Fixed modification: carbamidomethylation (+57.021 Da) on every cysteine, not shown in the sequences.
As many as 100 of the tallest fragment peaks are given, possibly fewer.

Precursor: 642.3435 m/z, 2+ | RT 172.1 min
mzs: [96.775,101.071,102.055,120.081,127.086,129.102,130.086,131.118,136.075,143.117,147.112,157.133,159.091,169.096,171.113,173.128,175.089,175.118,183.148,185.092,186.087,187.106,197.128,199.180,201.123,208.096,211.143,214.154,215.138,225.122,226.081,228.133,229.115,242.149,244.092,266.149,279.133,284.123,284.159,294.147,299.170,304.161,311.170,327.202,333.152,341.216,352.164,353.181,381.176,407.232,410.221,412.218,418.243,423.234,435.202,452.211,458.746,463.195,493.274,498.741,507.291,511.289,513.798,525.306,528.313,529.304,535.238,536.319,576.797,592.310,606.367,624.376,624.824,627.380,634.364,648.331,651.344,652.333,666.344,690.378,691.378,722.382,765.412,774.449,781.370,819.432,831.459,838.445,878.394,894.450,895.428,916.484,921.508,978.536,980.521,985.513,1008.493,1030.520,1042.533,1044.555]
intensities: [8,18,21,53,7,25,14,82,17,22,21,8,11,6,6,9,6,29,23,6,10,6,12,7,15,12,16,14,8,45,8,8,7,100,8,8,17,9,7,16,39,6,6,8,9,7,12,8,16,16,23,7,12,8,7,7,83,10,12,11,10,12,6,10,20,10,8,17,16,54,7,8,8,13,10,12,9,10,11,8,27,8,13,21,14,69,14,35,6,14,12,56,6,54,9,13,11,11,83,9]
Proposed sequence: LQGFFVGQLM(ox)K
How sure: high, 99%
Other possibilities: none
Modified residues: oxidation on M10; Error: -1.5 ppm; Cleavages seen: 8 of 10; Measured neutral mass: 1282.672 Da; Residues whose order the peaks leave open: L1-Q2, G7-Q8
Peak identities: 101.071 [Imm-Q]; 120.081 [Imm-F]; 129.102 [y1-H2O]; 130.086 [y1-NH3]; 147.112 [y1]; 214.154 [a2]; 225.122 [b2-NH3]; 242.149 [b2]; 294.147 [y2]; 299.170 [b3]; 333.152 [QGF internal]; 352.164 [GFF internal]; 407.232 [y3]; 528.313 [y5-CH4SO]; 592.310 [y5]; 627.380 [y6-CH4SO]; 691.378 [y6]; 774.449 [y7-CH4SO]; 838.445 [y7]; 978.536 [y9-CH4SO]; 985.513 [y8]; 1042.533 [y9]

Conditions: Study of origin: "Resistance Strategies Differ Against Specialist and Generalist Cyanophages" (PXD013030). Recorded for this sample: organism: Synechococcus; treatment: cyanophage infection. The enzyme used for digestion was trypsin. Instrument: Q Exactive (fragmentation by HCD).